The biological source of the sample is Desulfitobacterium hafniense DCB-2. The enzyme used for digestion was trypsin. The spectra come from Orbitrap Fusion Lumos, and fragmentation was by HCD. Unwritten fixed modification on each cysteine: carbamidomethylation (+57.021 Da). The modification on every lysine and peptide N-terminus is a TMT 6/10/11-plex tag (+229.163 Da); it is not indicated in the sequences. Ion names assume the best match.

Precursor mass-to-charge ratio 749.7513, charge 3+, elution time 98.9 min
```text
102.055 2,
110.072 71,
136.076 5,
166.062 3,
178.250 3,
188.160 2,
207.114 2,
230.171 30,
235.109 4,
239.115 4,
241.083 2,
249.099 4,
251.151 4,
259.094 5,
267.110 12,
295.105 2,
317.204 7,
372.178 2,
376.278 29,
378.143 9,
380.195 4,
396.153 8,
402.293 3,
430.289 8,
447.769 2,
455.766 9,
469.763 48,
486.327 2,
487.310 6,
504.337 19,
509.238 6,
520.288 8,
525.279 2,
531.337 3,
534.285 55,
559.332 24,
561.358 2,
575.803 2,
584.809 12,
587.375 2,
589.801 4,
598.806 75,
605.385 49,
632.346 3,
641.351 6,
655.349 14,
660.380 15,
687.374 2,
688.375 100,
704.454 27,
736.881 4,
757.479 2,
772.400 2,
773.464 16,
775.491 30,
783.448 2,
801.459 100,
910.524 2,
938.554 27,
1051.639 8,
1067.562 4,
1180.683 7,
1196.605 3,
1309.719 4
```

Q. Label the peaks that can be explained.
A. y1 +K = 376.278, y2 +Q = 504.337, y3 +T = 605.385, y4 +V = 704.454, y5 +A = 775.491, y6 +Y = 938.554, y7 +I = 1051.639, y8 +E = 1180.683, y9 +E = 1309.719, b1 +S = 317.204, b2 +I = 430.289, b3 +E = 559.332, b4 +E = 688.375, b5 +I = 801.459, b6^2+ +H = 469.763, b7 +E = 1067.562, b7^2+ = 534.285, b8 +E = 1196.605, b8^2+ = 598.806, b9^2+ +I = 655.349, b10^2+ +Y = 736.881, b11^2+ +A = 772.400, y2-H2O = 486.327, y2-NH3 = 487.310, y3-H2O = 587.375, y5-H2O = 757.479, b5-H2O = 783.448, b7-H2O^2+ = 525.279, b8-H2O^2+ = 589.801, a2 = 402.293, a3 = 531.337, a4 = 660.380, a5 = 773.464, internal YA-CO = 207.114, internal YA = 235.109, internal HE-CO = 239.115, internal EE-H2O = 241.083, internal HE-H2O = 249.099, internal IH = 251.151, internal EE = 259.094, internal HE = 267.110, internal IEE = 372.178, internal HEE-H2O = 378.143, internal EIH = 380.195, internal HEE = 396.153, internal EEIH = 509.238, immonium E = 102.055, immonium H = 110.072, immonium Y = 136.076, tag ion = 230.171

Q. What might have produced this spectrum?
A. {"SIEEIHEEIYAVTQK": "very strong"}

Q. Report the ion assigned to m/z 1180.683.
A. mz=1180.683; ion=y8; description=the last 8 residues (EIYAVTQK), charge 1+

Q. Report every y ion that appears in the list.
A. y1, y2, y3, y4, y5, y6, y7, y8 and y9.

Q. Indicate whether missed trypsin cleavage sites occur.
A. No missed cleavages.

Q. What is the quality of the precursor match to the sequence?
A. Theory gives m/z 749.7473; the error is then +5.4 ppm.